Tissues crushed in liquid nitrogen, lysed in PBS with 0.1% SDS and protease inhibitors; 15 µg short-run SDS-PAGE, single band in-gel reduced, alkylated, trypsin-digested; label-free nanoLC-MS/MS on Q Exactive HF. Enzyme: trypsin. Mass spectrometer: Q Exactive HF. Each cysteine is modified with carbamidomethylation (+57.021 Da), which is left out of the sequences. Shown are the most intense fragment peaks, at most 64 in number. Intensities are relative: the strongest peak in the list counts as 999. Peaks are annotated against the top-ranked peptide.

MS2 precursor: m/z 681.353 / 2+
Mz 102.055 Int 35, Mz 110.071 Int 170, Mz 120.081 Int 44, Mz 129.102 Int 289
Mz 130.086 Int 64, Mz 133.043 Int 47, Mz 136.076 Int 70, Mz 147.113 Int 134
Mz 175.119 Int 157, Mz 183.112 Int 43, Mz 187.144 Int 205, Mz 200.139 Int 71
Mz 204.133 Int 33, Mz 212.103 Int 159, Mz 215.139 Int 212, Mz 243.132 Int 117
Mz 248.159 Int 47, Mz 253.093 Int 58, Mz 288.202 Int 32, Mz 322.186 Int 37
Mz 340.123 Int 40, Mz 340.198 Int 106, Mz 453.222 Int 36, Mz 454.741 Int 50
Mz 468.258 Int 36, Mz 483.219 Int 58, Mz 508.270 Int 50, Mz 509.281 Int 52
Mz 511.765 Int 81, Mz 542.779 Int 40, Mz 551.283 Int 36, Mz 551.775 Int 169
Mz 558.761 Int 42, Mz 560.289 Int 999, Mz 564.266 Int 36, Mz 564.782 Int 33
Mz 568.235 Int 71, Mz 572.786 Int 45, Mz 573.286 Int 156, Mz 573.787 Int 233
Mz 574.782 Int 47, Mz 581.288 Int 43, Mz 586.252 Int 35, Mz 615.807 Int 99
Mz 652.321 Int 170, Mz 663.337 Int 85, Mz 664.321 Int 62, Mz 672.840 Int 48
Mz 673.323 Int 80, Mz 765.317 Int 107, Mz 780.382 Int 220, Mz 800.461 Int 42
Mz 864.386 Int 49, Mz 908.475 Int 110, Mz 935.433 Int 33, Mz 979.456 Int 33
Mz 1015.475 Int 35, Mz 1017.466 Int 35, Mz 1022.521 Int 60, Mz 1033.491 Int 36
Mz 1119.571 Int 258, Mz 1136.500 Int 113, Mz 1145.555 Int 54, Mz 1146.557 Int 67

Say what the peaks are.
{"y9++": 560.289, "y9+": 1119.571, "y6+": 780.382, "a2+": 215.139, "y5+": 652.321, "y9-NH3++": 551.775, "internal PN": 212.103, "y1+": 175.119, "b2+": 243.132, "y7+": 908.475, "internal PNK": 340.198, "y10-H2O++": 615.807, "y8++": 511.765, "y8+": 1022.521, "y7++": 454.741, "precursor-NH3++": 672.840, "immonium F": 120.081, "y4+": 581.288, "y2+": 322.186, "internal PNKQ": 468.258, "y3+": 453.222, "immonium E": 102.055}

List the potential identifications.
LEPNKQAQMFR
Reliability: near certain, 99%

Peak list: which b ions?
b2.

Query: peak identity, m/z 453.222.
It is y3+ at m/z 453.222: the last 3 residues (MFR), charge 1+.

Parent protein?
AP-2 complex subunit alpha (A0A7M7Q9L9), residues 907 to 917.

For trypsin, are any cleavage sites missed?
Missed sites: 1, after K5.